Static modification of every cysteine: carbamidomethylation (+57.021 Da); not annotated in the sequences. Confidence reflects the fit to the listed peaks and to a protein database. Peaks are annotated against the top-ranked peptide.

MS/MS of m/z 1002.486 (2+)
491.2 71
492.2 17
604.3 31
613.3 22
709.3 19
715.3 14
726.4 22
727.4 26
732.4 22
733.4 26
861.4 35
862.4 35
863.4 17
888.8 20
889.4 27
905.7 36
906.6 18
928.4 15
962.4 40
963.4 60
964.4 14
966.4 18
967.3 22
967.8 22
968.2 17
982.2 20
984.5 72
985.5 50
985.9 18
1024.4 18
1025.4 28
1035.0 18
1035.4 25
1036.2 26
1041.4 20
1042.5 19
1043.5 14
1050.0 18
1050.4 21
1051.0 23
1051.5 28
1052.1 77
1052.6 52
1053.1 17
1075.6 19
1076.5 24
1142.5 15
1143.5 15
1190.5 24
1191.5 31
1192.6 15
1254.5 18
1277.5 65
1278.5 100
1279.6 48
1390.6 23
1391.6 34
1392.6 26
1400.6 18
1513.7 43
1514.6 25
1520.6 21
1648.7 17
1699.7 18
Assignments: y5 = 491.2, y6 = 604.3, y7 = 733.4, y8 = 862.4, y9 = 963.4, y10 = 1076.5, y11 = 1191.5, y12 = 1278.5, y13 = 1391.6, y14 = 1520.6, y15 = 1648.7, y16^2+ = 888.8, b5 = 613.3, b6 = 726.4, b8 = 928.4, b9 = 1041.4, b10 = 1142.5, b12 = 1400.6, b13 = 1513.7, b15 = 1699.7, y7-18 = 715.3, b6-17 = 709.3, b9-17 = 1024.4, b11-17 = 1254.5, y5 isotope = 492.2, y8 isotope = 863.4, y9 isotope = 964.4, y11 isotope = 1192.6, y12 isotope = 1279.6, y13 isotope = 1392.6, b13 isotope = 1514.6
Candidate sequences:
1. NLQQEISDLTEQ[+0.9840]LGETGK - unlikely
2. NLQQEISDLTEQ[+0.9840]IGETGK - unlikely
Mass alone cannot separate the I and L versions.
Precursor neutral mass: 2002.957 Da

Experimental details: Sample conditions: organism: Oryzias latipes; material: whole body. The protease used was trypsin. MS2 resolution: low (0.5 m/z tolerance).